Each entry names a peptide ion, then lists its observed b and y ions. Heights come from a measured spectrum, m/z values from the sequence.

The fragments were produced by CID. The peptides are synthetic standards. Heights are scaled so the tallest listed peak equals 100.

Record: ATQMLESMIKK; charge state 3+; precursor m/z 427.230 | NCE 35
147.113	4	y1
173.092	13	b2
260.170	2	y4^2
275.208	2	y2
301.151	2	b3
303.686	18	y5^2
368.207	3	y6^2
388.292	5	y3
490.269	34	y8^2
519.332	3	y4
545.275	58	b5
554.299	100	y9^2
567.288	8	b10^2
604.823	31	y10^2
606.364	13	y5
735.407	2	y6

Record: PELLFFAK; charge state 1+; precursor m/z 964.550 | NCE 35
340.187	44	b3
365.218	29	y3
453.271	24	b4
512.287	65	y4
600.339	52	b5
625.371	35	y5
738.455	100	y6
747.408	72	b6
818.445	74	b7
867.497	3	y7

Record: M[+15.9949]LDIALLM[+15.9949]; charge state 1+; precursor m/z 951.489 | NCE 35
376.154	4	b3
392.221	7	y3
463.258	9	y4
489.238	7	b4
560.275	21	b5
576.343	6	y5
673.359	62	b6
691.370	3	y6
786.443	100	b7
804.454	7	y7

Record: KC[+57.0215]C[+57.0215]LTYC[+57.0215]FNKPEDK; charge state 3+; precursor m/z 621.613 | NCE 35
244.621	2	y4^2
262.140	27	y2
289.133	3	b2
308.669	2	y5^2
332.151	1	b5^2
365.690	1	y6^2
391.182	2	y3
413.683	1	b6^2
439.224	6	y7^2
449.164	2	b3
488.235	34	y4
493.698	2	b7^2
519.240	9	y8^2
562.248	6	b4
567.232	2	b8^2
600.771	7	y9^2
616.330	9	y5
651.295	7	y10^2
663.295	12	b5
688.301	3	b10^2
707.837	10	y11^2
730.373	17	y6
736.828	2	b11^2
787.853	40	y12^2
801.349	62	b12^2
826.359	18	b6
858.863	61	b13^2
867.868	100	y13^2
877.441	20	y7
986.389	9	b7
1037.472	9	y8
1133.458	6	b8
1200.535	3	y9
1247.501	6	b9
1301.583	3	y10
1375.596	3	b10